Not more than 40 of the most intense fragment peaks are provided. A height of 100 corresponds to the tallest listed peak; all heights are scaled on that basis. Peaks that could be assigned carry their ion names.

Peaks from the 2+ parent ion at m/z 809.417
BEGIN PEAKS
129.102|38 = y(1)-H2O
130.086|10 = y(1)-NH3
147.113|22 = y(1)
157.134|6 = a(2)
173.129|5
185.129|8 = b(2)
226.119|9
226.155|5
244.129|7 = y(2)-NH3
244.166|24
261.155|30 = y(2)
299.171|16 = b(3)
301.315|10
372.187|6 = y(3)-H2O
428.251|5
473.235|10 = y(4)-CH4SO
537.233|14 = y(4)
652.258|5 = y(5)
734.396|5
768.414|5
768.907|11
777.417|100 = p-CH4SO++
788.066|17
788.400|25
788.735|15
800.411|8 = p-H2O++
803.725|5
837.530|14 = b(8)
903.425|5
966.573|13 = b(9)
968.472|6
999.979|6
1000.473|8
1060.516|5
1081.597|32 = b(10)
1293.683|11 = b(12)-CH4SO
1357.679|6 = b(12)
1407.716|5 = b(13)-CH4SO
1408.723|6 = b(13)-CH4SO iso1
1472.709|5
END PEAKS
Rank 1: IANIGRLVEDM(+15.99)ENK
Confidence: firm
Calculated mass: 1616.8192 Da
Cleavages seen: 7 of 13
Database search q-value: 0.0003
Termini: one end was not made by the enzyme

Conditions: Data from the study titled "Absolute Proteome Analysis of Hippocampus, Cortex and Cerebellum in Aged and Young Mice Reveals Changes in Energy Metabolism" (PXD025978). The sample derives from Mus musculus. Experimental condition: strain: C57BL/10J; extract: SDS lysate, MED FASP LysC and trypsin digest. Protein cleavage by trypsin. The mass spectrometer used was Q Exactive HF, with HCD as the fragmentation method.